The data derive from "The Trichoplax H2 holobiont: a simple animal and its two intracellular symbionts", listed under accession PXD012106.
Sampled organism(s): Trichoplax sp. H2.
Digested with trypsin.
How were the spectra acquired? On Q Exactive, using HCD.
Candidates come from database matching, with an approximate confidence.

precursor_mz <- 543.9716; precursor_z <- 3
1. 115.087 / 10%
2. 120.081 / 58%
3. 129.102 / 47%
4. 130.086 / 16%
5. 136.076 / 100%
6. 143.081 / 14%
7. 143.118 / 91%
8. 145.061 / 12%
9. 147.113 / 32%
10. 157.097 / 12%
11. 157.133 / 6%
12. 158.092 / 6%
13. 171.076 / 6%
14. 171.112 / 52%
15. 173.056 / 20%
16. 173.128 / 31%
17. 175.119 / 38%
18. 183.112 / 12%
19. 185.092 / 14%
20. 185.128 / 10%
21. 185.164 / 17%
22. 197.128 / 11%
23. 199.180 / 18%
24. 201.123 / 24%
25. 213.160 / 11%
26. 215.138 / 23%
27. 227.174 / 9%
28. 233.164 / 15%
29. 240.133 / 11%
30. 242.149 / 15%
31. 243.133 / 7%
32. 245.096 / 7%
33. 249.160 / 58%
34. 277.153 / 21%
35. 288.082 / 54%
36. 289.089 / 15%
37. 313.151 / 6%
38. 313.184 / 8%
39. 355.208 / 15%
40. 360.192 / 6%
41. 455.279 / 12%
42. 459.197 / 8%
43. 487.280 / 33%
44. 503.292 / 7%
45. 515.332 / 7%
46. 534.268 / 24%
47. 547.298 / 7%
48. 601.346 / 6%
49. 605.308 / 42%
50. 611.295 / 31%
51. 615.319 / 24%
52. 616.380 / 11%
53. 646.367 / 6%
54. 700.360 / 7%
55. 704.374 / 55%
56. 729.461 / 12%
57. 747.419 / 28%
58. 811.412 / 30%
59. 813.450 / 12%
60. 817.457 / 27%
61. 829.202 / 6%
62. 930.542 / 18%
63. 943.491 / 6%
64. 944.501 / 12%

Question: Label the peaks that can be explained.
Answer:
- y1, 147.113
- y4, 534.268
- y5, 605.308
- y6, 704.374
- y7, 817.457
- y8, 930.542
- b2, 171.112
- b3, 242.149
- b4, 313.184
- b8, 700.360
- b9, 813.450
- y1-H2O, 129.102
- y1-NH3, 130.086
- a2, 143.118

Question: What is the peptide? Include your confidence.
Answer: AVAASTAQLLVAC(cam)QVK
Confidence: 0.99

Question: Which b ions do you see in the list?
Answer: b2, b3, b4, b8 and b9.